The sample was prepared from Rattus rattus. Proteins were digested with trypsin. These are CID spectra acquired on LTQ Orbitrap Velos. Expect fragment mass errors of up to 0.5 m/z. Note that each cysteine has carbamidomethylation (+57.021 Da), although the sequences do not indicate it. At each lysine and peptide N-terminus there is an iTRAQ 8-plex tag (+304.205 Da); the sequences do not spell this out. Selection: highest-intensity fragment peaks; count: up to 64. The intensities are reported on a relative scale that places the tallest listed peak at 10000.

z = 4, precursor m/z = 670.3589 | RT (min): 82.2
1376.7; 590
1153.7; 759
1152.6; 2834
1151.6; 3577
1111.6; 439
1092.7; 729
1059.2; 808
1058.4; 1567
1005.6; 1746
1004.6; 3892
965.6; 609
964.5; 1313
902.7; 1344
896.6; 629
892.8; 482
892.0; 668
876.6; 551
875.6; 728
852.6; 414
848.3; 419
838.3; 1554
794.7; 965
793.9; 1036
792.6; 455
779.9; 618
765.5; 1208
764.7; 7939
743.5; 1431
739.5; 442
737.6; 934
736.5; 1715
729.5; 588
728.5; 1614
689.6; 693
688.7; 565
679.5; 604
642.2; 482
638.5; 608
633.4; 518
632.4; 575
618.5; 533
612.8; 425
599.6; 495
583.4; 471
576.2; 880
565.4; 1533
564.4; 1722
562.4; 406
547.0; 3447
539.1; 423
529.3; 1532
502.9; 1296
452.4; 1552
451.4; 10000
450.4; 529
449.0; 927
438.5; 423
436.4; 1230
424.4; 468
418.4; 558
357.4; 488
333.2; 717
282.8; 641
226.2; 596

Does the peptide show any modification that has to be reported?
Yes: oxidation on M2.

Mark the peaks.
y1 +K	451.4
y2 +I	564.4
y2++	282.8
y3 +D	679.5
y4 +G	736.5
y5 +C	896.6
y5++	449.0
y7 +PV	1092.7
y7++	547.0
y11++	764.7
y12++ +F	838.3
y13++ +E	902.7
b1 +L	418.4
b3 +M(ox)Y	728.5
b4 +F	875.6
b5 +E	1004.6
b5++	502.9
b6 +F	1151.6
b8 +PQ	1376.7
b10++ +PL	793.9
b12++ +PV	892.0
b15++ +CGD	1058.4
y1 13C	452.4
b3 13C	729.5
b5 13C	1005.6
b6 13C	1152.6

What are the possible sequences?
LM(ox)YFEFPQPLPVCGDIK - 0.99

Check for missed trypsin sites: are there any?
No, none.

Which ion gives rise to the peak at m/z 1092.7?
That peak, m/z 1092.7, is y7: the last 7 residues (PVCGDIK), charge 1+.